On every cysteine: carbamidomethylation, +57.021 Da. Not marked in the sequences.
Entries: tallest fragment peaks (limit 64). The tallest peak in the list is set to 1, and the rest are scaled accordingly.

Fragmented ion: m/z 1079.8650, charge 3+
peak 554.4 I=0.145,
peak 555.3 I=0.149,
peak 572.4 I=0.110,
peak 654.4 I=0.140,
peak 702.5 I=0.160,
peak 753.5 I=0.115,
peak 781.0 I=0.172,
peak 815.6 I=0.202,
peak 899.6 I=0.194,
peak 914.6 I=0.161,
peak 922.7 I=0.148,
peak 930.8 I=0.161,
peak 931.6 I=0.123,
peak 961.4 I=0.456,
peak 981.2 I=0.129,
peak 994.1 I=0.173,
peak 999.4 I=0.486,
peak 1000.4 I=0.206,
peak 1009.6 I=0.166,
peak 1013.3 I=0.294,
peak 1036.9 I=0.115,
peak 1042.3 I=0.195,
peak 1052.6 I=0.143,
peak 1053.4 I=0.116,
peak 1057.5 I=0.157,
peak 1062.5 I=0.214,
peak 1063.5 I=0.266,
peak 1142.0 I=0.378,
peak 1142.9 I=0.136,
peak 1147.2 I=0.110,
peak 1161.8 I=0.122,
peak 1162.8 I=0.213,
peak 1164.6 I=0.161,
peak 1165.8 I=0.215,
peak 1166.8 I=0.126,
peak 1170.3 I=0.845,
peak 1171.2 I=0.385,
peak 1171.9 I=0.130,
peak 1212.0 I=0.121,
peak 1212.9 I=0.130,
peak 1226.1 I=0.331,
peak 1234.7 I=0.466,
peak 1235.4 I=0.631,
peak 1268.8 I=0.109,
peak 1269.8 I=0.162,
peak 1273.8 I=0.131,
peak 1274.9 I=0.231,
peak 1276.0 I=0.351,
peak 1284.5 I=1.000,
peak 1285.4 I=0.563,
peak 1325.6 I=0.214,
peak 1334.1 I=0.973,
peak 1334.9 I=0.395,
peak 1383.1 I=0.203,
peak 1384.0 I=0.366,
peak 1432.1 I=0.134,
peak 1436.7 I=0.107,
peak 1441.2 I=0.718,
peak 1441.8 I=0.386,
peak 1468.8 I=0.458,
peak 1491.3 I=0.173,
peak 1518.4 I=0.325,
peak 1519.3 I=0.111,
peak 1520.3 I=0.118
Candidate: NSGVDVVVEGIGDHGLEYMTGGHVINLGDVGK - 99%
PTMs: none | Molecular formula: C139H221N39O48S | Theoretical neutral mass: 3236.5772 Da | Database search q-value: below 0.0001 | Protein's organism: Staphylococcus aureus | Residues whose order the peaks leave open: N1-G3, I11-D13, G15-T20, G21-H23, L27-K32
Assignments: [(1284.5, "y25^2"), (1334.1, "y26^2"), (1170.3, "y23^2"), (1441.2, "y28^2"), (999.4, "y19^2"), (1234.7, "y24^2"), (1142.0, "y22^2"), (1165.8, "y12"), (1325.6, "b26^2"), (1162.8, "b23^2"), (1383.1, "y27^2"), (815.6, "y8"), (899.6, "b9"), (994.1, "y29^3"), (914.6, "y9"), (930.8, "y18^2"), (702.5, "y7"), (555.3, "b6-NH3 or y11^2"), (922.7, "y27^3"), (1052.6, "b11-NH3"), (1166.8, "y12 iso1"), (1212.0, "b24^2"), (1053.4, "b11-NH3 iso1"), (1036.9, "b20^2"), (572.4, "b6"), (1268.8, "b25^2")]

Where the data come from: The sample was obtained from Staphylococcus aureus subsp. aureus str. Newman. Proteolysis was carried out with trypsin. Frag. method: CID. Low-resolution MS/MS; allow 0.5 m/z on fragment masses.